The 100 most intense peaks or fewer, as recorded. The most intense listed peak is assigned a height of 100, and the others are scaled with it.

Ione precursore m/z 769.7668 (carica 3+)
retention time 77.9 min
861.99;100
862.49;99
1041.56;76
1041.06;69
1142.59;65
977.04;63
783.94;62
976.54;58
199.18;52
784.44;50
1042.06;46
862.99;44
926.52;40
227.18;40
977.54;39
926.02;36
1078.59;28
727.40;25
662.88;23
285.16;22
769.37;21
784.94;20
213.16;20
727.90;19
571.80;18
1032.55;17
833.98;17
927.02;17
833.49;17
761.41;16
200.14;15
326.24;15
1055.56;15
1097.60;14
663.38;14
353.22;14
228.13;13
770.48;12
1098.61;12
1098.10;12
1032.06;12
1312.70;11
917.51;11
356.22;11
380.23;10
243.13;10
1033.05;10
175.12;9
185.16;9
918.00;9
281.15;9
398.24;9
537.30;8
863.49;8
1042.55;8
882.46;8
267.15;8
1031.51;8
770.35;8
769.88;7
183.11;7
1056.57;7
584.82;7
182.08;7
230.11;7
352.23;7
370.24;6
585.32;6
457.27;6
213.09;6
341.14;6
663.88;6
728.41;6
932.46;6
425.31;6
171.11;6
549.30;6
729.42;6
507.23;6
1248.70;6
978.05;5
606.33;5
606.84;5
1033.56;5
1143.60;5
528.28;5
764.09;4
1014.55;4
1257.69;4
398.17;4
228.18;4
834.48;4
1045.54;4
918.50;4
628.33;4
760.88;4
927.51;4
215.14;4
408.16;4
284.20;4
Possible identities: {"ILETQGVIELRPGPGGGIMITR": "near certain"}
Modified residues: none
Molecular formula: C101H175N29O30S
Calculated monoisotopic mass: 2306.2780 Da
Intensity explained: 74%
Bond coverage: 11 of 21
Species: Paracoccus denitrificans
Observed mass: 2306.279 Da
Interpreted peaks:
- internal-GI, 171.11
- y1, 175.12
- internal-VI-CO, 185.16
- a2, 199.18
- internal-VI, 213.16
- internal-IT, 215.14
- b2, 227.18
- internal-GGI, 228.13
- b2 M+1, 228.18
- internal-TQ, 230.11
- internal-LE, 243.13
- internal-QGV, 285.16
- b3, 356.22
- internal-QGVI, 398.24
- b4, 457.27
- y11++, 528.28
- y12++, 606.33
- y12++ M+1, 606.84
- y13++, 662.88
- y13++ M+1, 663.38
- y13++ M+2, 663.88
- y14++, 727.40
- y14++ M+1, 727.90
- y14++ M+2, 728.41
- precursor-NH3+++, 764.09
- y15++, 783.94
- y15++ M+1, 784.44
- y15++ M+2, 784.94
- y17++, 861.99
- y17++ M+1, 862.49
- y17++ M+2, 862.99
- y17++ M+3, 863.49
- y18-NH3++, 917.51
- y18-NH3++ M+1, 918.00
- y18-NH3++ M+2, 918.50
- y18++, 926.02
- y18++ M+1, 926.52
- y18++ M+2, 927.02
- y18++ M+3, 927.51
- y19++, 976.54
- y19++ M+1, 977.04
- y19++ M+2, 977.54
- y19++ M+3, 978.05
- y20-H2O++, 1032.06
- y20-NH3++, 1032.55
- y20-NH3++ M+1, 1033.05
- y20++, 1041.06
- y20++ M+1, 1041.56
- y20++ M+2, 1042.06
- y11, 1055.56
- y11 M+1, 1056.57
- y21++, 1097.60
- y21++ M+1, 1098.10
- y21++ M+2, 1098.61

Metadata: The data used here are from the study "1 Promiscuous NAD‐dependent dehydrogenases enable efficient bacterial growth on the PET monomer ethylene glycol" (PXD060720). The sample analysed here came from Paracoccus denitrificans SD1. Experimental condition: material: cells. Proteins were cut into peptides with trypsin. Data were collected with HCD fragmentation on Orbitrap Exploris 480.